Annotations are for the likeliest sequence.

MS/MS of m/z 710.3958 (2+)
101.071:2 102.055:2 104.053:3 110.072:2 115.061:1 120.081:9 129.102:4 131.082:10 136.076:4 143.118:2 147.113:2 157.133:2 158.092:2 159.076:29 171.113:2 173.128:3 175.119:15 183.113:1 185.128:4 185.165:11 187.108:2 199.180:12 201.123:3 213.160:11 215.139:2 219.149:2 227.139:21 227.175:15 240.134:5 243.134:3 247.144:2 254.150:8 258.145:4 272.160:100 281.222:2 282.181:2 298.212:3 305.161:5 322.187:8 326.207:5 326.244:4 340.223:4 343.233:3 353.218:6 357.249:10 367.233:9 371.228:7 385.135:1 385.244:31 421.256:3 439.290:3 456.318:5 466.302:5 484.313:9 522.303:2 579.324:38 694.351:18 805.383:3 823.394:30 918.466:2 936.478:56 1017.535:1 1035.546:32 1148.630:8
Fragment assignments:
102.055 → immonium E
120.081 → immonium F
131.082 → a(2)
157.133 → int(AL-CO)
158.092 → y(1)-NH3
159.076 → b(2)
173.128 → int(TV-CO)
175.119 → y(1)
183.113 → int(TV-H2O)
185.128 → int(AL)
185.165 → int(LV-CO)
199.180 → int(LL-CO)
201.123 → int(TV)
213.160 → int(LV)
215.139 → int(LE-CO)
219.149 → int(VF-CO)
227.175 → int(LL)
240.134 → int(GTV-H2O)
243.134 → int(LE)
247.144 → int(VF)
254.150 → b(3)-H2O
258.145 → int(GTV)
272.160 → b(3)
298.212 → int(ALL)
305.161 → y(2)-NH3
322.187 → y(2)
326.244 → int(LLV)
357.249 → a(4)
367.233 → b(4)-H2O
385.244 → b(4)
421.256 → y(3)
456.318 → a(5)
466.302 → b(5)-H2O
484.313 → b(5)
522.303 → y(4)
579.324 → y(5)
694.351 → y(6)
805.383 → y(7)-H2O
823.394 → y(7)
918.466 → y(8)-H2O
936.478 → y(8)
1017.535 → y(9)-H2O
1035.546 → y(9)
1148.630 → y(10)
Top hit: SALLVLEDGTVFR (high, 99%)
PTMs: none
Formula: C64H106N16O20
Calculated monoisotopic mass: 1418.7769 Da
Precursor mass error: +0.1 ppm
Explained intensity: 87%
Cleavages seen: 11 of 12
From protein: Carbamoyl phosphate synthase small chain (carA, B6ENC9)
Position in protein: 4-16
Neutral mass: 1418.777 Da
Stretches of unproven order: S1-A2

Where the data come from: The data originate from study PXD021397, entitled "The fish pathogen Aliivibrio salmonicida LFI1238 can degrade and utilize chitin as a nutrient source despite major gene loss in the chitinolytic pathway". Sample origin: Aliivibrio salmonicida LFI1238. Sample conditions: strain: LFI1238; medium: minimal medium with 1% beta-chitin as sole carbon source; time: mid-exponential phase. The proteins underwent trypsin digestion. Acquisition: HCD on Q Exactive.